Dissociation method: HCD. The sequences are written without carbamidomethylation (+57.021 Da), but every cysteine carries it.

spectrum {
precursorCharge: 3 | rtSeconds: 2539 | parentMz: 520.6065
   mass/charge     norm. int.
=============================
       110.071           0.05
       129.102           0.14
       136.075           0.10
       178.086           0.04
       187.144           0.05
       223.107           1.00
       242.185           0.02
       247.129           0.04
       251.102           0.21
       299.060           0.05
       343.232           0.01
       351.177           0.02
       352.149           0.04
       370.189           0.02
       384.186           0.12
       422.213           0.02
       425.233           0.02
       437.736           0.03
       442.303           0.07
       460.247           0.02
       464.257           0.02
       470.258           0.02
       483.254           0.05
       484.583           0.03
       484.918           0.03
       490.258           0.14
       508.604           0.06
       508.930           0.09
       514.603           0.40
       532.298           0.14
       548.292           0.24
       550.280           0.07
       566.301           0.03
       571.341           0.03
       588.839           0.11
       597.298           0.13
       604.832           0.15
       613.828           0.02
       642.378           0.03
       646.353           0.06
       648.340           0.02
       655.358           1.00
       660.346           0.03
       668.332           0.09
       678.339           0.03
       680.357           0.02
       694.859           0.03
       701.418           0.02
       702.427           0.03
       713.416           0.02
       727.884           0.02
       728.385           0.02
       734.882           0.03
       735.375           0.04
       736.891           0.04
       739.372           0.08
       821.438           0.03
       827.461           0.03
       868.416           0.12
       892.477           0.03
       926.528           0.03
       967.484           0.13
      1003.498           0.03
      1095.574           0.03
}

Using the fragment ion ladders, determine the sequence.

Precursor neutral mass is 1558.798 Da (m/z 520.6065, charge state 3+).

y-ion ladder, read starting at the C-terminus, from H2O plus a proton (19.018):
y2 247.129: +228.111 = tentatively D + L/I, or E + V, or M + P, order unknown
y3 384.186: +137.057 = H
y4 483.254: +99.068 = V
y5 597.298: +114.044 = N
y6 668.332: +71.034 = A
y7 739.372: +71.040 = A
y8 868.416: +129.044 = E
y9 967.484: +99.068 = V
y10 1095.574: +128.090 = K
Last y ion to MH+: 464.23 = a gap, not read here

Series: b; read from: N-terminus; start: a proton (1.007):
b2 251.102: +250.095 = tentatively S + Y, order unknown
b3 352.149: +101.047 = T
b ion 821.438: +469.289 = a gap, not read here
b ion 892.477: +71.039 = A

Joining the ladders at b 352.149 and y 1095.574: 113.09 = L/I

Sequence with mass gaps: (250.095 Da)TLKVEAANVH(228.111 Da). Mass does not tell L from I, so L stands for either.

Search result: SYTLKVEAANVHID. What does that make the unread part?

SY weighs 250.095, for the gap of 250.095.
ID weighs 228.111, for the gap of 228.111.
Calculated mass 1558.799 Da; observed 1558.798 Da.

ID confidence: 0.99
Fragment ions: {"y(12)++": 655.358, "a(2)": 223.107, "precursor-H2O+++": 514.603, "y(10)++": 548.292, "b(2)": 251.102, "y(11)++": 604.832, "y(9)": 967.484, "y(5)": 597.298, "y(3)": 384.186, "y(8)": 868.416, "imm(Y)": 136.075, "y(6)": 668.332, "y(7)": 739.372, "internal TLKV": 442.303, "y(12)-H2O++": 646.353, "y(4)": 483.254, "imm(H)": 110.071, "y(2)": 247.129, "y(13)++": 736.891, "b(3)": 352.149, "b(8)": 892.477, "b(7)": 821.438, "y(10)": 1095.574, "b(8)-H2O++": 437.736, "b(12)-H2O++": 648.340, "internal NVHI": 464.257, "internal LK": 242.185, "y(13)-H2O++ 13C": 728.385, "y(13)-H2O++": 727.884, "internal NVH": 351.177, "internal ANVH": 422.213, "y(7)++": 370.189, "internal TLK": 343.232}